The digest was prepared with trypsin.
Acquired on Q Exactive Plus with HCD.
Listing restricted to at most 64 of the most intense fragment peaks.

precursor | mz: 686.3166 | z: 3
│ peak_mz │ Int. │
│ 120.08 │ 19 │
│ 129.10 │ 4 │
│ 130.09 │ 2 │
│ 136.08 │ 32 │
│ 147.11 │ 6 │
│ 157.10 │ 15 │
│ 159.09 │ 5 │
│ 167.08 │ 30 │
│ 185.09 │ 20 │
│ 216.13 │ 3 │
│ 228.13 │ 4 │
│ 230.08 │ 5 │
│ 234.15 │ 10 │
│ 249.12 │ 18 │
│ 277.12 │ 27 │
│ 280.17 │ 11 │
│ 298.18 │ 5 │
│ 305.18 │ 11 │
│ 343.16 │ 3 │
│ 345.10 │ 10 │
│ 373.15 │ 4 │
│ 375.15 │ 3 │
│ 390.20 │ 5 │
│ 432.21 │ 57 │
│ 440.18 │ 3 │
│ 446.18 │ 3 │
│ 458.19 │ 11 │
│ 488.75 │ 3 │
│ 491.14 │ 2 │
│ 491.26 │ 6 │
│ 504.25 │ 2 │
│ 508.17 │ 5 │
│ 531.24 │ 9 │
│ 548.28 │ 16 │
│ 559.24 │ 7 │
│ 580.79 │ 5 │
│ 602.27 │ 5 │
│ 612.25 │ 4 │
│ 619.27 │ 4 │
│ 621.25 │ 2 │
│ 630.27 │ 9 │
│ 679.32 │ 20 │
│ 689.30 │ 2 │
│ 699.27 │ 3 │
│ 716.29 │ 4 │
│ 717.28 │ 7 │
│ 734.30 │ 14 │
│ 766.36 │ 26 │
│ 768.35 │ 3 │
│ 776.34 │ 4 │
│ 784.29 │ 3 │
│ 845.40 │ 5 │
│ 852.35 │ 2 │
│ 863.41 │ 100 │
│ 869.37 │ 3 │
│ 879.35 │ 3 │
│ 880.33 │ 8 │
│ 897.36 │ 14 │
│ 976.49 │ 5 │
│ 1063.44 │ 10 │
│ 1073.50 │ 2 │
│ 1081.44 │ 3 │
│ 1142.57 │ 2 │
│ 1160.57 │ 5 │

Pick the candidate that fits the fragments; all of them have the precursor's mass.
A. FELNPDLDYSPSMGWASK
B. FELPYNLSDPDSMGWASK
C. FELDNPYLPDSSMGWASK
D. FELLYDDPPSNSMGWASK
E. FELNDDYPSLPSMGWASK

Option E. For the b and y ions, the match counts are 12 for A, 9 for B, 10 for C, 9 for D and 20 for E.

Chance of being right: 99%
Marked peaks: y1 = 147.11; y2 = 234.15; y3 = 305.18; y4 = 491.26; y5 = 548.28; y6 = 679.32; y7 = 766.36; y8 = 863.41; y8++ = 432.21; y9 = 976.49; y9++ = 488.75; y11 = 1160.57; y11++ = 580.79; b2 = 277.12; b3 = 390.20; b4 = 504.25; b5 = 619.27; b6 = 734.30; b7 = 897.36; b9 = 1081.44; y1-H2O = 129.10; y1-NH3 = 130.09; y2-H2O = 216.13; y8-H2O = 845.40; y11-H2O = 1142.57; y14-H2O++ = 768.35; b6-H2O = 716.29; b7-H2O = 879.35; b7-NH3 = 880.33; b9-H2O = 1063.44; a2 = 249.12; a7 = 869.37; PS-CO internal = 157.10; PS-H2O internal = 167.08; PS internal = 185.09; LN internal = 228.13; ND internal = 230.08; PSL-H2O internal = 280.17; PSL internal = 298.18; LND internal = 343.16; NDD internal = 345.10; PSMG internal = 373.15; MGW internal = 375.15; MGWA internal = 446.18; LNDD internal = 458.19; NDDY internal = 508.17; PSMGW internal = 559.24; PSMGWA internal = 630.27; imm F = 120.08; imm Y = 136.08; imm W = 159.09